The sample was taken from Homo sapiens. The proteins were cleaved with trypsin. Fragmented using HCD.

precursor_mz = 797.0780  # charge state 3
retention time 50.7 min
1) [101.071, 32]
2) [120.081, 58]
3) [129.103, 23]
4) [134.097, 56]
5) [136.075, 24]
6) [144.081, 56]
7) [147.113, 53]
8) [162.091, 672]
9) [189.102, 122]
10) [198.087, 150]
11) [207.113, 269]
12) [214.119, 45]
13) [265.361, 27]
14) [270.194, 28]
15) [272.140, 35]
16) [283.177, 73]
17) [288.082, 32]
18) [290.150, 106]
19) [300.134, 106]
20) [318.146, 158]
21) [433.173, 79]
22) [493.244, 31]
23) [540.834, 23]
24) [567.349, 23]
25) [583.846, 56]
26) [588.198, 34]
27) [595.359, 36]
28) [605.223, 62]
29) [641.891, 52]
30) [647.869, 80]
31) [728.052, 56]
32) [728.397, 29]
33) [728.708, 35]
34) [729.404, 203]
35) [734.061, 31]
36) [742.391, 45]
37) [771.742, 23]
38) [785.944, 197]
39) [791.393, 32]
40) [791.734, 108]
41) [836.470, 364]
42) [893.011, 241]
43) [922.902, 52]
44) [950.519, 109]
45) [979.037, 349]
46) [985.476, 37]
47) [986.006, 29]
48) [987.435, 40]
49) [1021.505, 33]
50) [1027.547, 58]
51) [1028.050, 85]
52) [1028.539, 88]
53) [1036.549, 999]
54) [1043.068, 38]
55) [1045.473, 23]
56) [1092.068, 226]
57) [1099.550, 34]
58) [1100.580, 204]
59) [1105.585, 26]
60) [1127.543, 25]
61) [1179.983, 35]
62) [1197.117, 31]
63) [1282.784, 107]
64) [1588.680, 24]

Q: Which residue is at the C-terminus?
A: Arginine, i.e. R.

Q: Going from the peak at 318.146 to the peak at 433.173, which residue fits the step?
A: It works out to 115.027, which fits aspartate (D) (residue mass 115.027).

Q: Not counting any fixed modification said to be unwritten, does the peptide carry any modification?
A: Yes, acetylation on the N-terminus.

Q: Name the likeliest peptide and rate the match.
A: [+42.0106]-FQDGDLTLYQSNTILRHLGR [confident]

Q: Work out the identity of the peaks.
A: immonium Q 101.07 | immonium F 120.08 | immonium Y 136.08 | a1 162.09 | int LR 270.19 | int DGD 288.08 | a2 290.15 | b2-H2O 300.13 | b2 318.15 | b3 433.17 | y10++ 583.85 | b5-NH3 588.20 | b5 605.22 | y11++ 647.87 | y12++ 729.40 | y13++ 785.94 | y14++ 836.47 | y15++ 893.01 | y16++ 950.52 | y17++ 979.04 | y18-H2O++ 1027.55 | y18-H2O++ 13C 1028.05 | y18++ 1036.55 | y19-NH3++ 1092.07 | b19-NH3++ 1099.55 | y19++ 1100.58